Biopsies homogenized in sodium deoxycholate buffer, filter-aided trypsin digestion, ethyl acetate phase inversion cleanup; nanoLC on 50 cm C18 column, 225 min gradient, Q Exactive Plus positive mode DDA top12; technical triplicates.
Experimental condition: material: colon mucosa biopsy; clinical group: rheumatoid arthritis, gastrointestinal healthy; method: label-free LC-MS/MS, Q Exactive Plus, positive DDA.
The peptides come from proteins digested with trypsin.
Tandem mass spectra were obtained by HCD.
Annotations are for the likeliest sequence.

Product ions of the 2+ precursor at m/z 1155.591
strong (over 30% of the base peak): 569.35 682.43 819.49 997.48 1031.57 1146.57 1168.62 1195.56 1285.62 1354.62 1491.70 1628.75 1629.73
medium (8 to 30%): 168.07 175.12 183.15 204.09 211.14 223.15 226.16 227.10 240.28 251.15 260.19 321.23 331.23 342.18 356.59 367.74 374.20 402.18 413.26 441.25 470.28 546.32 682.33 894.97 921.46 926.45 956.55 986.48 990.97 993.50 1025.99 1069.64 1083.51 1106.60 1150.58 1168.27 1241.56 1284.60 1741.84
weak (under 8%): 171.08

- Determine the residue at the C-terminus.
  Lysine, i.e. K.

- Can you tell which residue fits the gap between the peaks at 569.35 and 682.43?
  The step is 113.08; leucine or isoleucine (L/I) has residue mass 113.08 and matches it.

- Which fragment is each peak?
  1491.70 y12 | 682.43 b6 | 819.49 b7 | 997.48 y8 | 1354.62 y11 | 569.35 b5 | 1146.57 p-18^2 | 1628.75 y13 | 1741.84 y14 | 441.25 int(PLMV) | 956.55 b8 | 1241.56 y10 | 470.28 b4 | 1025.99 b17^2 | 926.45 b15^2 | 321.23 b3-18 | 211.14 int(PL) | 546.32 y5 | 986.48 y16^2 | 342.18 int(PLM) | 1069.64 b9 | 251.15 int(IH) | 223.15 int(IH-28) | 331.23 y3 | 183.15 int(PL-28) | 260.19 y2 | 226.16 b2

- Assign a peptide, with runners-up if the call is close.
  1. KPLMVIHHLEDC(+57.02)QYSQALK (0.99)

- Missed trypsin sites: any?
  Missed cleavages: none.

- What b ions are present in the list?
  b2, b4, b5, b6, b7, b8, b9, b15 and b17.